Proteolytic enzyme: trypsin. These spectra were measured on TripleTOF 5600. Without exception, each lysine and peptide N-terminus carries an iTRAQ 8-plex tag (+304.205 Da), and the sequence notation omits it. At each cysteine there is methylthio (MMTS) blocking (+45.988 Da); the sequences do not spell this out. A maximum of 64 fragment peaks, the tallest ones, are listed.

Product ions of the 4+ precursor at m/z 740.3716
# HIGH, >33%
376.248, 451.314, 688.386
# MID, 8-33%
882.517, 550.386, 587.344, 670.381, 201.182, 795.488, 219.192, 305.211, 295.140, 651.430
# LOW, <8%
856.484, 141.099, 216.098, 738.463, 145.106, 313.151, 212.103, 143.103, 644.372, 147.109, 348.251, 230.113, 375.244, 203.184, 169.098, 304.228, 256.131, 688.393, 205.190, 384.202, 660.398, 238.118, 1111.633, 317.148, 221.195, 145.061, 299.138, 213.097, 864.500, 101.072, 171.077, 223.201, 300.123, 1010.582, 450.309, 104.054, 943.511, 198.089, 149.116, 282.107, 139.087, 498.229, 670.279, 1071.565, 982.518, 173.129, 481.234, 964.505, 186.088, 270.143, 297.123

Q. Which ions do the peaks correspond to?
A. 101.07 = immonium Q; 104.05 = immonium M; 145.06 = internal SG; 169.10 = internal PA; 186.09 = internal AN; 212.10 = internal PN; 216.10 = internal NT; 230.11 = internal QT; 238.12 = internal PAS-H2O; 256.13 = internal PAS; 270.14 = internal TPA; 295.14 = internal PNT-H2O; 305.21 = intact tag; 313.15 = internal PNT; 348.25 = a1; 376.25 = b1; 451.31 = y1; 498.23 = internal PASGAN; 550.39 = y2; 587.34 = b3; 651.43 = y3; 660.40 = a4; 670.38 = b4-H2O; 688.39 = b4; 738.46 = y4; 795.49 = y5; 856.48 = b6; 864.50 = y6-H2O; 882.52 = y6; 943.51 = b7; 982.52 = b8-H2O; 1010.58 = y7; 1071.57 = b9; 1111.63 = y8

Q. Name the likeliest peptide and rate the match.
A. {"APNTPASGANGDGSMSQTQSGSTVK": "almost certain"}